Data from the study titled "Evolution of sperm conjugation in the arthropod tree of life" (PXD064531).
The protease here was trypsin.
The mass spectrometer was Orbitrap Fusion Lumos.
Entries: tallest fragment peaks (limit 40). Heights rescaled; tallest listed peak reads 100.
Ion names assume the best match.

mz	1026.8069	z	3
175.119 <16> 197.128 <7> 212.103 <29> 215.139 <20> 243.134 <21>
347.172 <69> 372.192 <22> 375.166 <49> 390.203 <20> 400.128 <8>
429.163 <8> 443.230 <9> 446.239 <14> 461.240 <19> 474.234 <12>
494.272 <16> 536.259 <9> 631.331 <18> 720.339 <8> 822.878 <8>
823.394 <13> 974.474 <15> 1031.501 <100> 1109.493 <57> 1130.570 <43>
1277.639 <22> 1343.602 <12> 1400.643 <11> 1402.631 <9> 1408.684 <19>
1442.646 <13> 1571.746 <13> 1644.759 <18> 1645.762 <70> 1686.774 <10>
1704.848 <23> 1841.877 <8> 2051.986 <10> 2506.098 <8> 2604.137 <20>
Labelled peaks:
175.119  y1
215.139  a2
243.134  b2
372.192  b3-H2O
390.203  b3
443.230  b4-H2O
461.240  b4
494.272  y4
631.331  y5
974.474  y9
1031.501  y10
1130.570  y11
1277.639  y12
1408.684  y13
1571.746  y14
1686.774  y15
Potential peptides:
#1 EIFAILQNC[Carbamidomethyl]SDTDYMFVGGNTAHGVYR, 99%
Mods: carbamidomethylation on C9
Error: -0.7 ppm
Explained intensity: 44%
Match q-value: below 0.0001
Residues whose order the peaks leave open: E1-I2, I5-T12, G19-A22, G24-Y26